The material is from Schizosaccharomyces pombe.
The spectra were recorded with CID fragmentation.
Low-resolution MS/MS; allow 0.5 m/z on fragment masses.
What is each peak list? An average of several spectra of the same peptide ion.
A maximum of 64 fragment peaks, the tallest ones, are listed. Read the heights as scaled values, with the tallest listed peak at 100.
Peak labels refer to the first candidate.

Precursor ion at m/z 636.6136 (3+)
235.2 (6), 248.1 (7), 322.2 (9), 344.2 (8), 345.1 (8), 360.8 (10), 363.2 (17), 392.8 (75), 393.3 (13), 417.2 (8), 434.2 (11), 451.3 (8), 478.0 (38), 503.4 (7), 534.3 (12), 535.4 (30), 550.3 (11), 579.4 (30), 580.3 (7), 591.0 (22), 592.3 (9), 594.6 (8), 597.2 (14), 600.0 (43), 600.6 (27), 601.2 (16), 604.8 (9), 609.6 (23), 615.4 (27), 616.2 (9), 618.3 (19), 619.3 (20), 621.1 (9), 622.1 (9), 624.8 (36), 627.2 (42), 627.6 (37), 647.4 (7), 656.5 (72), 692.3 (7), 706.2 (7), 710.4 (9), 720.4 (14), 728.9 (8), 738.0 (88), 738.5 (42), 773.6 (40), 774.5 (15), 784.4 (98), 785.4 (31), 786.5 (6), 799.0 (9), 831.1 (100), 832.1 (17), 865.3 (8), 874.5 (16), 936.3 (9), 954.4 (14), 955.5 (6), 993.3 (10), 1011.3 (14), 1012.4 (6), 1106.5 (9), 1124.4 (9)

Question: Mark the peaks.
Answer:
* 322.2 = y2
* 451.3 = y3
* 550.3 = y4
* 344.2 = y5 2+
* 784.4 = y6
* 392.8 = y6 2+
* 535.4 = y9 2+
* 600.0 = y10 2+
* 656.5 = y11 2+
* 738.0 = y12 2+
* 773.6 = y13 2+
* 831.1 = y14 2+
* 874.5 = y15 2+
* 248.1 = b2
* 363.2 = b3
* 597.2 = b5
* 710.4 = b6
* 1011.3 = b9
* 1124.4 = b10
* 591.0 = y10-H2O 2+
* 647.4 = y11-H2O 2+
* 728.9 = y12-H2O 2+
* 692.3 = b6-H2O
* 720.4 = b13-H2O 2+
* 434.2 = b4 or y3-NH3
* 478.0 = y8 2+ or b8 2+
* 954.4 = b8 or y8
* 785.4 = y6 iso1
* 1012.4 = b9 iso1

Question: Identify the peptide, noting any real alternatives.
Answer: {"C[Carbamidomethyl]SDAYLEDGIPHVEM[Oxidation]R": "99%"}

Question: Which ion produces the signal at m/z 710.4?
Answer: m/z 710.4 is due to b6, that is, the first 6 residues (CSDAYL), charge 1+.

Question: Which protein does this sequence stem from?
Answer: UPF0039 protein C11D3.02c (SPAC11D3.02c, Q10081), residues 132 to 147.